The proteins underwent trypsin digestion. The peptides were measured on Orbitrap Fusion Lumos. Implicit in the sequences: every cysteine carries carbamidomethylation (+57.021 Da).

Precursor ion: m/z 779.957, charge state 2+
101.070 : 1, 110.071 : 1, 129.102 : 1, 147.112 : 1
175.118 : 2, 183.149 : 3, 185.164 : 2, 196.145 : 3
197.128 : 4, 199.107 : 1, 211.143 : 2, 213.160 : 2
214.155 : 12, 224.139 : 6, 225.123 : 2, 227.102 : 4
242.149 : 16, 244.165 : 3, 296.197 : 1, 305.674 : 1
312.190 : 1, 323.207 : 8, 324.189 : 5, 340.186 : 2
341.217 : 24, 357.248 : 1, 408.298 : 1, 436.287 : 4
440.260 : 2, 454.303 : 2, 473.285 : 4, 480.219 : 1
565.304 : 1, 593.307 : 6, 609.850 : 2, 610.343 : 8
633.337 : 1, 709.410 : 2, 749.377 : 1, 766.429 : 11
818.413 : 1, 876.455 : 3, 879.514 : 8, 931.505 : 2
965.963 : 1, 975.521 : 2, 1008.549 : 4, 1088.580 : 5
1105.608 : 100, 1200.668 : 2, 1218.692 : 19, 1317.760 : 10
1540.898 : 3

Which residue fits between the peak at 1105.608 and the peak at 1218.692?
The spacing of 113.084 matches leucine or isoleucine (L/I), whose residue mass is 113.084.

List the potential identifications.
  QLVLPELGVHGQLR (99%)

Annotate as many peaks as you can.
175.118 is y(1), 473.285 is y(4), 610.343 is y(5), 709.410 is y(6), 766.429 is y(7), 879.514 is y(8), 440.260 is y(8)++, 1008.549 is y(9), 1105.608 is y(10), 1218.692 is y(11), 609.850 is y(11)++, 1317.760 is y(12), 242.149 is b(2), 341.217 is b(3), 454.303 is b(4), 1088.580 is y(10)-NH3, 224.139 is b(2)-H2O, 225.123 is b(2)-NH3, 323.207 is b(3)-H2O, 324.189 is b(3)-NH3, 436.287 is b(4)-H2O, 101.070 is a(1), 214.155 is a(2), 183.149 is int LP-CO, 185.164 is int LV-CO, 199.107 is int PE-CO, 211.143 is int LP, 213.160 is int LV, 227.102 is int PE, 340.186 is int LPE, 633.337 is int PELGVH, 110.071 is Imm-H

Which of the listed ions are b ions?
b2, b3 and b4.

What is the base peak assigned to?
The identity of the m/z 1105.608 peak is y(10): the last 10 residues (PELGVHGQLR), charge 1+.

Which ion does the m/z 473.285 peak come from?
m/z 473.285: y(4), the last 4 residues (GQLR), charge 1+.